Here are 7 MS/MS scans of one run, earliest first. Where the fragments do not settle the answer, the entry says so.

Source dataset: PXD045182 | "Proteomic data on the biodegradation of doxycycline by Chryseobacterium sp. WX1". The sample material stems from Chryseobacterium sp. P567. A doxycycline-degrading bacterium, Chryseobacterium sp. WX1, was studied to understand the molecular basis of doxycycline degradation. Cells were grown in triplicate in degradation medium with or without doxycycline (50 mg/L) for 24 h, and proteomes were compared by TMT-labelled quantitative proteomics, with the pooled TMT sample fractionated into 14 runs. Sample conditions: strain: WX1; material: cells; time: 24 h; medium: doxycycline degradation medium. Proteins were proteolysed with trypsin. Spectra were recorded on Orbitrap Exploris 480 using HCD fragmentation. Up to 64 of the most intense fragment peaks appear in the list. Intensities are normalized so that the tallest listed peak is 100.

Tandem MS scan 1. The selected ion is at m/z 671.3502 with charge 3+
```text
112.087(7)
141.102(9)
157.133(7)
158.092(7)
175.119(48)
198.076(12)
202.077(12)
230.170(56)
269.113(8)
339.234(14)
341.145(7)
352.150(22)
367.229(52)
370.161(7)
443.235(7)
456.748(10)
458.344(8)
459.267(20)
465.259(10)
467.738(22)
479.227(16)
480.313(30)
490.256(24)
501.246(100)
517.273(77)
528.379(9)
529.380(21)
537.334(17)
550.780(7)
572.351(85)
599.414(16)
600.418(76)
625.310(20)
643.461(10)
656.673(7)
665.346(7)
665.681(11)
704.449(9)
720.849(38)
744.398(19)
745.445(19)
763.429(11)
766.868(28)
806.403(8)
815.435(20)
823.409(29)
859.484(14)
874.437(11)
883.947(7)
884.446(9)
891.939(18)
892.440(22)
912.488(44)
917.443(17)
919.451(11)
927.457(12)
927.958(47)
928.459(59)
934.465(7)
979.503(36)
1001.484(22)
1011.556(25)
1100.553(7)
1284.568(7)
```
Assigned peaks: b7++ 501.246; y6 572.351; cleaved tag 230.170; b1 367.229; y1 175.119; y10 912.488; b12++ 720.849; b2 480.313; y17++ 823.409; y16++ 766.868; y11 1011.556; b7 1001.484; y9 815.435; y13++ 625.310; y5 459.267; y8 744.398; b3 537.334; a1 339.234; b5 763.429; precursor-NH3+++ 665.681; y10++ 456.748; b16++ 13C 884.446; y1-NH3 158.092; b8++ 550.780; precursor-H2O+++ 665.346; imm R-NH3 112.087; b16++ 883.947; int. PAGD 341.145; b8 1100.553
Suggested sequence: [TMT6plex]-HIGPETDVPAGDIGVGAR, carrying a sodium ion in place of a proton (+21.982 Da) at an undetermined site [very likely]

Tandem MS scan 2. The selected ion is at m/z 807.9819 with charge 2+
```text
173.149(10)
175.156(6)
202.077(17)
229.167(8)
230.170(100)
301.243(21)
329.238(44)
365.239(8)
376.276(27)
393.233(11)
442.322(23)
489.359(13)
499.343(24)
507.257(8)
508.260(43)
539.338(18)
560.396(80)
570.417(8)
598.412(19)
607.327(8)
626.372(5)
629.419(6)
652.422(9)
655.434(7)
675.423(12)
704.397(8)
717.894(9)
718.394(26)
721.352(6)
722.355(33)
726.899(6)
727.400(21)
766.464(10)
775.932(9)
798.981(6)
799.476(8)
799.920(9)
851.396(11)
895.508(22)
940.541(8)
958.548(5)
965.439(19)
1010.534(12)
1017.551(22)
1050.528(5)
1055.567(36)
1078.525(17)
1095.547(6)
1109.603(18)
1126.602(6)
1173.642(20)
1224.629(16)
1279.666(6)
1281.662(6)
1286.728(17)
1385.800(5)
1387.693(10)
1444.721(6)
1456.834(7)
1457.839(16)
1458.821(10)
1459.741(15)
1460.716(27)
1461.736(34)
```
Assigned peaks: cleaved tag 230.170; y3 560.396; b1 329.238; b10 1055.567; y1 376.276; b3 499.343; b2 442.322; y9 1017.551; a1 301.243; y11 1173.642; b4 598.412; y12 1286.728; y2 489.359; y4 675.423; b9 940.541; a4 570.417; precursor-NH3++ 799.476; b5 655.434; b11 1126.602; precursor-H2O++ 798.981
Suggested sequence: [TMT6plex]-VIGVGGGGNN[Deamidated]ALK[TMT6plex] [near certain]
Formula: C65[13C]8H125N17[15N]2O21; Precursor mass error: -0.9 ppm; Intensity explained: 47%; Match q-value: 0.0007; Stretches of unproven order: G6-N9

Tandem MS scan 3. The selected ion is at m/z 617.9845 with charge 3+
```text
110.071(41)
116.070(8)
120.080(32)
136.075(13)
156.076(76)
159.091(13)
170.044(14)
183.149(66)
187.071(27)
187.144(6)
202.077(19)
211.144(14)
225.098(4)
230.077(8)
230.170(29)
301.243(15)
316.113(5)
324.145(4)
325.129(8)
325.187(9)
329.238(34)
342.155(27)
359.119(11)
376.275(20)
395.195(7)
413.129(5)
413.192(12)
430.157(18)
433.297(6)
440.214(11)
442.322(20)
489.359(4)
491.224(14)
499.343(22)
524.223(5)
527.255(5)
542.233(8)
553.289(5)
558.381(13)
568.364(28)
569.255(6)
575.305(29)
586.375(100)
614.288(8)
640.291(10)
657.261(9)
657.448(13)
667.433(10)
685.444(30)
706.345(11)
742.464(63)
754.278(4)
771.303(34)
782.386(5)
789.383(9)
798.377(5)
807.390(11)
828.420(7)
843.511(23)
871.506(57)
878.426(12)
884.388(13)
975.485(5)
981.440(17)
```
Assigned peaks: b4 586.375; y1 156.076; int. PI-CO 183.149; b6 742.464; b7 871.506; imm H 110.071; y6 771.303; b1 329.238; b5 685.444; cleaved tag 230.170; b4-H2O 568.364; int. GE 187.071; y2 342.155; a7 843.511; b3 499.343; b2 442.322; int. NDEA 430.157; y8 981.440; a1 301.243; y8++ 491.224; int. PI 211.144; a5 657.448; a4 558.381; imm W 159.091; y7 884.388; y3 413.192; int. PIND 440.214; int. NDE 359.119; int. PINDEA 640.291; b5-H2O 667.433; int. PIN 325.187; y5 657.261; y4 542.233; int. ND 230.077; int. PINDE 569.255; int. DEA 316.113; y4-H2O 524.223; y2-H2O 324.145; y6-NH3 754.278
Suggested sequence: [TMT6plex]-VIGSVGEPINDEAWH [near certain]
Formula: C80[13C]4H127N20[15N]O26; Precursor mass error: -2.6 ppm; Intensity explained: 78%; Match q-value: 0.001; Stretches of unproven order: none

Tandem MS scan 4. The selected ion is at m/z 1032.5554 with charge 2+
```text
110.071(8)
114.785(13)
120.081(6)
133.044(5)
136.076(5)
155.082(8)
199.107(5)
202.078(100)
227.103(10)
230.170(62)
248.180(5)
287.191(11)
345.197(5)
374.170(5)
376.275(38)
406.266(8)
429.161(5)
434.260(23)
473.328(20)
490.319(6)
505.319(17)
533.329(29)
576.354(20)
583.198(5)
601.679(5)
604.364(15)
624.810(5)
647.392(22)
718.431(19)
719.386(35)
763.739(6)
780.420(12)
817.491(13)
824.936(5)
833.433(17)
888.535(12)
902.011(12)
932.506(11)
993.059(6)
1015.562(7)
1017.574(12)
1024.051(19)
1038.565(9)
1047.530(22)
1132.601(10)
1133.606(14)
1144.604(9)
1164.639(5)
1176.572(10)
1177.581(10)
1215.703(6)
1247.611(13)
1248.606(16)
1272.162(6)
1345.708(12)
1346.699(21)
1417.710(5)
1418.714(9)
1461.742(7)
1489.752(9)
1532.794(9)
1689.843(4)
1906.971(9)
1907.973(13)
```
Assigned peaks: cleaved tag 230.170; y1 376.275; b5 719.386; b3 533.329; b2 434.260; y4 647.392; b8 1047.530; y3 576.354; y5 718.431; precursor-NH3++ 1024.051; b6 833.433; y2 505.319; b10 13C 1248.606; b4 604.364; y6 817.491; b10 1247.611; y8 1017.574; y11 1345.708; y7 888.535; b7 932.506; b1 287.191; b9 13C 1177.581; b9 1176.572; y9 1132.601; b12 13C 1418.714; a2 406.266; imm F 120.081; b12 1417.710
Suggested sequence: [TMT6plex]-GFVAN[Deamidated]NVDEAVAAAEK[TMT6plex] [near certain]
Formula: C85[13C]8H148N20[15N]2O30; Precursor mass error: +1.0 ppm; Intensity explained: 56%; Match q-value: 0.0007; Stretches of unproven order: none

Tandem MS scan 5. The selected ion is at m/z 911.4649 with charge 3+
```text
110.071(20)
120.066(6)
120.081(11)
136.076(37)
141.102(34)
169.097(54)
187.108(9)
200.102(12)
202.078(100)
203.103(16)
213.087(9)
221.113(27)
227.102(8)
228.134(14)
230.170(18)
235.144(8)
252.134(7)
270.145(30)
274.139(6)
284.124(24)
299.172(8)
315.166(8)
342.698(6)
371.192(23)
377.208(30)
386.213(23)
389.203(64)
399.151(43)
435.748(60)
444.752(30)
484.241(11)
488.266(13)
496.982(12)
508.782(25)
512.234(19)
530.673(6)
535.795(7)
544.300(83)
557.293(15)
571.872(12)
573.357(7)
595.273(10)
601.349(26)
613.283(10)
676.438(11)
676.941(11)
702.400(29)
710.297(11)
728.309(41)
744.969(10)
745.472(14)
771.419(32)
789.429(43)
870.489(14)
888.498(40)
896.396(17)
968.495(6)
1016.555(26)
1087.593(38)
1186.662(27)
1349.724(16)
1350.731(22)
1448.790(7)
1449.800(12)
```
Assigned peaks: y4 389.203; int. PADD 399.151; b6 789.429; b7 888.498; b9 1087.593; imm Y 136.076; b6-H2O 771.419; int. PAT 270.145; b5 702.400; y2 221.113; b10 1186.662; b4 601.349; b8 1016.555; int. PAD 284.124; y4-H2O 371.192; b11 13C 1350.731; int. PADDL 512.234; cleaved tag 230.170; y2-H2O 203.103; b11 1349.724; y6 557.293; b7-H2O 870.489; b3 488.266; int. PADDLT 613.283; int. SVQ 315.166; int. VQA 299.172; int. PAT-H2O 252.134; a4 573.357; b12 1448.790; y3-H2O 274.139; y1 120.066
Suggested sequence: [TMT6plex]-NGSITSVQAVYVPADDLTDPAPATT [near certain]
Formula: C116[13C]4H191N28[15N]O43; Precursor mass error: -1.0 ppm; Intensity explained: 49%; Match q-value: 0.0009; Stretches of unproven order: N1-S3, P13-D19, P20-A21, P22-A23

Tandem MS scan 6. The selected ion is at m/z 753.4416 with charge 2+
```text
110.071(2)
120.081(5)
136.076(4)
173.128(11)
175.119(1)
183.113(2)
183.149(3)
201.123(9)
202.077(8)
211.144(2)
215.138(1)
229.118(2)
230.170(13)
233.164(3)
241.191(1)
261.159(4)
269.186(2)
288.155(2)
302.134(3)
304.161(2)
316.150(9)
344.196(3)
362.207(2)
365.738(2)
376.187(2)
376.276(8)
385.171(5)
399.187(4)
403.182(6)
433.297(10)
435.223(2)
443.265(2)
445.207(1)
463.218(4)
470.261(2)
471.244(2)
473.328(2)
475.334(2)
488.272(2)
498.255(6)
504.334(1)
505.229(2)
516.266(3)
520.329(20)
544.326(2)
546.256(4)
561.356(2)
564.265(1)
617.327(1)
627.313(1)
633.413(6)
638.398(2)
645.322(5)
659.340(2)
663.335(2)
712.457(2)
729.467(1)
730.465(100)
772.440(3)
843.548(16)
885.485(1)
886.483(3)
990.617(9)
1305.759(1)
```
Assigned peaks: y5 730.465; y3 520.329; y6 843.548; cleaved tag 230.170; a2 173.128; y2 433.297; b2 201.123; y7 990.617; int. SDL 316.150; y1 376.276; b5-H2O 498.255; y4 633.413; b4 403.182; b4-H2O 385.171; b6-H2O 645.322; imm F 120.081; int. LF 261.159; int. SDLF 463.218; int. LP-CO 183.149; b5 516.266; int. VSD 302.134; int. LF-CO 233.164; a5 488.272; y5-H2O 712.457; b3 288.155; int. DL 229.118; int. LP 211.144; int. DLF 376.187; b6 663.335; b2-H2O 183.113; y10 1305.759
Suggested sequence: TVSDLFLPISGK[TMT6plex] [near certain]
Formula: C67[13C]4H117N14[15N]O20; Precursor mass error: -1.2 ppm; Intensity explained: 79%; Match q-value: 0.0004; Stretches of unproven order: T1-V2

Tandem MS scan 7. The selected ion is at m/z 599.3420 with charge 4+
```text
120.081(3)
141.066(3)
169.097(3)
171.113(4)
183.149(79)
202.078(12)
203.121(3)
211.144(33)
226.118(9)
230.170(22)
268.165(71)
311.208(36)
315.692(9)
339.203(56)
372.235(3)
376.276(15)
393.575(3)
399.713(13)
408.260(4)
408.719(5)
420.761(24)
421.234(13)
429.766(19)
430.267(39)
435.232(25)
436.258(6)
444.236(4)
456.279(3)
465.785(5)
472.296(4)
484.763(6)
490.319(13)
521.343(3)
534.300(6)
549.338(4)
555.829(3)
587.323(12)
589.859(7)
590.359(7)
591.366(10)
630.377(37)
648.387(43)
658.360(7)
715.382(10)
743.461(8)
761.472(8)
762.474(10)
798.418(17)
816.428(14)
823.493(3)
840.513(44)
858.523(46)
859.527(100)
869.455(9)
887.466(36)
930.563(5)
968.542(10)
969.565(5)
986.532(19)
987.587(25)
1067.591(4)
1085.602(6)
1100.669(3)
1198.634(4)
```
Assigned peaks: nothing assigned
Suggested sequence: none found